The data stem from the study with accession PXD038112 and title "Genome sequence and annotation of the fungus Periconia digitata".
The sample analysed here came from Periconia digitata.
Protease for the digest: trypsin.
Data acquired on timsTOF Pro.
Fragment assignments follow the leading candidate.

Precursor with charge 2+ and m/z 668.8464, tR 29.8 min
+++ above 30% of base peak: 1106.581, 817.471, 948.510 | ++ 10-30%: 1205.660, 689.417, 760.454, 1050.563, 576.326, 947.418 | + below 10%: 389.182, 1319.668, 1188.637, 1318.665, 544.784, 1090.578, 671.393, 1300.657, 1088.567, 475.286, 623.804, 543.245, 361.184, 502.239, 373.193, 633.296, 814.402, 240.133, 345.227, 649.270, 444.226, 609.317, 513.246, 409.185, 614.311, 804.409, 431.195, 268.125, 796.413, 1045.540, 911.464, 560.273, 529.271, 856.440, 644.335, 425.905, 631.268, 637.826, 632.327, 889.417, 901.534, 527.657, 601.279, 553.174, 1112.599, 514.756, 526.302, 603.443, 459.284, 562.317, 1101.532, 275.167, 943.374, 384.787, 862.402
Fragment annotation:
- 275.167: y3
- 475.286: y5
- 576.326: y6
- 689.417: y7
- 760.454: y8
- 817.471: y9
- 948.510: y10
- 1106.581: y12
- 1205.660: y13
- 389.182: b4
- 862.402: b9
- 671.393: y7-H2O
- 1088.567: y12-H2O
- 544.784: y12-H2O++
- 1188.637: y13-NH3
- 1101.532: b12-H2O
Proposed peptide: MVGTMGALTSLGAK
Match confidence: 0.99
Calculated mass: 1335.6890 Da | Matched intensity: 66% | Cleavages seen: 9 of 13 | Neutral mass: 1335.678 Da | Termini: one end was not made by the enzyme